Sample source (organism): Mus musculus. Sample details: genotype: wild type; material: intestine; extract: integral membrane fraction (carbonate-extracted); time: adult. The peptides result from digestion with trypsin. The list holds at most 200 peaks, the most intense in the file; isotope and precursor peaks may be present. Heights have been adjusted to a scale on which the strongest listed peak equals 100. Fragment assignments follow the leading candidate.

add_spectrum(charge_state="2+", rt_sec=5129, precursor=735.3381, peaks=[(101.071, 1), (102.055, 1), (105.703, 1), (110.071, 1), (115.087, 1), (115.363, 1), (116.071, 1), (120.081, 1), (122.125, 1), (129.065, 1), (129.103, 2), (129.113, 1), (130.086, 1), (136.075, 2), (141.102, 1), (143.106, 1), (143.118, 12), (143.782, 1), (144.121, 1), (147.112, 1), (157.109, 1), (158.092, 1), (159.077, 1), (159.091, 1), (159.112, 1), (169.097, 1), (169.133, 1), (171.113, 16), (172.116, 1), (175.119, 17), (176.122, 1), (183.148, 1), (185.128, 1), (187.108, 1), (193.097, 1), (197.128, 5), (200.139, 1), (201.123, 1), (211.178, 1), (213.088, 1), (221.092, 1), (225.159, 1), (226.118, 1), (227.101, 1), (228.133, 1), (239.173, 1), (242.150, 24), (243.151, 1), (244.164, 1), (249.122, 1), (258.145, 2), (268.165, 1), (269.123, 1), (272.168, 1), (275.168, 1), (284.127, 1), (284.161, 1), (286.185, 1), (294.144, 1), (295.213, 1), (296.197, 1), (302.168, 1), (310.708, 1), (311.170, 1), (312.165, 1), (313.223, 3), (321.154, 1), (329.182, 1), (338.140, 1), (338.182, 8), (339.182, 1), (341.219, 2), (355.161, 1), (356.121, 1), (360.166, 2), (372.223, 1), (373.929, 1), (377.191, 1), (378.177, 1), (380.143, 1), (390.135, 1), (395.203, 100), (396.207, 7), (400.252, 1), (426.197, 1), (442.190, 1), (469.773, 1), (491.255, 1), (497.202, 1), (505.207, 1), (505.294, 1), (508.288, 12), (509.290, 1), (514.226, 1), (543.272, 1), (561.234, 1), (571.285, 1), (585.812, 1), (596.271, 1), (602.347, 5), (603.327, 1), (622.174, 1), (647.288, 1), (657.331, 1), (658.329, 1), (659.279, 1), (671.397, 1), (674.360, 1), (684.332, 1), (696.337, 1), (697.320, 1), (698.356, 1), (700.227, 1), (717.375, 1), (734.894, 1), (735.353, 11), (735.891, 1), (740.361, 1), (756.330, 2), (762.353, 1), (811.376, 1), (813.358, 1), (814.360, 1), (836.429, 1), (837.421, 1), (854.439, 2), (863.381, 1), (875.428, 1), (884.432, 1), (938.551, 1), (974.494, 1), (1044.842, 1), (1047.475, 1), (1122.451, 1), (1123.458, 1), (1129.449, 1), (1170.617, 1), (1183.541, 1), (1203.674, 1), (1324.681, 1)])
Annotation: 175.119 (y1 +R), 338.182 (y2 +Y), 395.203 (y3 +G), 508.288 (y4 +L), 659.279 (y5 +C(triox)), 756.330 (y6 +P), 813.358 (y7 +G), 1129.449 (y10 +SDN), 171.113 (b2 +GL), 242.150 (b3 +A), 341.219 (b4 +V), 543.272 (b6 +SD), 157.109 (y1-H2O), 158.092 (y1-NH3), 321.154 (y2-NH3), 377.191 (y3-H2O), 378.177 (y3-NH3), 696.337 (b8-H2O), 697.320 (b8-NH3), 143.118 (a2), 313.223 (a4), 159.112 (int. VS-CO), 169.097 (int. VS-H2O), 185.128 (int. LA), 187.108 (int. VS), 193.097 (int. GY-CO), 221.092 (int. GY), 258.145 (int. AVS), 269.123 (int. NGP), 129.113 (imm(R)), 136.075 (imm(Y)), 144.121 (a2 13C), 172.116 (b2 13C), 176.122 (y1 13C), 243.151 (b3 13C), 339.182 (y2 13C), 396.207 (y3 13C), 509.290 (y4 13C), 814.360 (y7 13C)
Suggested sequence: GLAVSDNGPC(triox)LGYR
Probability: 90%
Modified residues: trioxidation on C10
Formula: C60H96N18O23S
Error: +0.0 ppm
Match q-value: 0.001
Neutral mass: 1468.662 Da
Residues whose order the peaks leave open: G1-L2, S5-D6